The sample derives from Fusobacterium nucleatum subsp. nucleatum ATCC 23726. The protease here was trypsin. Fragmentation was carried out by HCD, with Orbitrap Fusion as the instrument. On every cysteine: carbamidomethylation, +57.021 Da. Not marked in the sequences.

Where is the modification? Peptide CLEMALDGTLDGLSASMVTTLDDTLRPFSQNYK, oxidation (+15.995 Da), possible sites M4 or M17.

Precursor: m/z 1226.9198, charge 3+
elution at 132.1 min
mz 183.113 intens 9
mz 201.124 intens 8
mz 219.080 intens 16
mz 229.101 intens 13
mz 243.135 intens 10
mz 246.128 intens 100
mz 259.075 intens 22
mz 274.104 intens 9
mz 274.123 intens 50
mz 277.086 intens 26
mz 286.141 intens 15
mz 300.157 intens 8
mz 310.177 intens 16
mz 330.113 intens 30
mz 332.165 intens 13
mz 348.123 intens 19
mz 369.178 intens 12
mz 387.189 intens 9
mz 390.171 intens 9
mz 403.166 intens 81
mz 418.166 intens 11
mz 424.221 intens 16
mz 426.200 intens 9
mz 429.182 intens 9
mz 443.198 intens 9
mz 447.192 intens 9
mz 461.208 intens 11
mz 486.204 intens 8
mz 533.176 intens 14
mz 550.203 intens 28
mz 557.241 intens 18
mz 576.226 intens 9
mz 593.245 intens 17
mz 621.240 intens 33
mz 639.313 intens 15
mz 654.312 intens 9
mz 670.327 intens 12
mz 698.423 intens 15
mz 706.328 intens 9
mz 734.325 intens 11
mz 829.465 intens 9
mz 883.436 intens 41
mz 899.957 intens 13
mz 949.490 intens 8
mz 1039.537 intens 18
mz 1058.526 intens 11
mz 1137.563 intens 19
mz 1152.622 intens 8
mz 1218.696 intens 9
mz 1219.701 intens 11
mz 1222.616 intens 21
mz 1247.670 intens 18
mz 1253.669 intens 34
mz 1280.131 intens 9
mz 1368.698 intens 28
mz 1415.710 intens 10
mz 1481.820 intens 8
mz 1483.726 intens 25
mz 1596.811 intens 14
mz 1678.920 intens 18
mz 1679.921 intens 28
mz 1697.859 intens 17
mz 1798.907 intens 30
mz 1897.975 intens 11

M4 carries the modification: CLEM[Oxidation]ALDGTLDGLSASMVTTLDDTLRPFSQNYK. Localization to M4 is in line with b4 at 550.203, b5 at 621.240 and y22++ at 1222.616; localization to M17 is not.

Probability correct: 99%
What each peak is: internal LS-H2O = 183.113, internal LS = 201.124, internal M[Oxidation]A = 219.080, internal LE = 243.135, a2 = 246.128, internal EM[Oxidation]-H2O = 259.075, internal DGT = 274.104, b2 = 274.123, internal EM[Oxidation] = 277.086, internal LDG = 286.141, internal ALD = 300.157, y2 = 310.177, internal EM[Oxidation]A-H2O = 330.113, internal M[Oxidation]AL = 332.165, internal EM[Oxidation]A = 348.123, internal LDGT = 387.189, internal LEM[Oxidation] = 390.171, b3 = 403.166, y3 = 424.221, internal M[Oxidation]ALD = 447.192, internal LEM[Oxidation]A = 461.208, b4-CH4SO = 486.204, b4 = 550.203, b5-CH4SO = 557.241, a5 = 593.245, b5 = 621.240, y5 = 639.313, b6-CH4SO = 670.327, a6 = 706.328, b6 = 734.325, y7 = 883.436, y15++ = 899.957, y16++ = 949.490, y8 = 1039.537, y18++ = 1058.526, y20++ = 1137.563, y9 = 1152.622, y22++ = 1222.616, y10 = 1253.669, y23++ = 1280.131, y11 = 1368.698, y26++ = 1415.710, y12 = 1483.726, y13 = 1596.811, y14 = 1697.859, y15 = 1798.907, y16 = 1897.975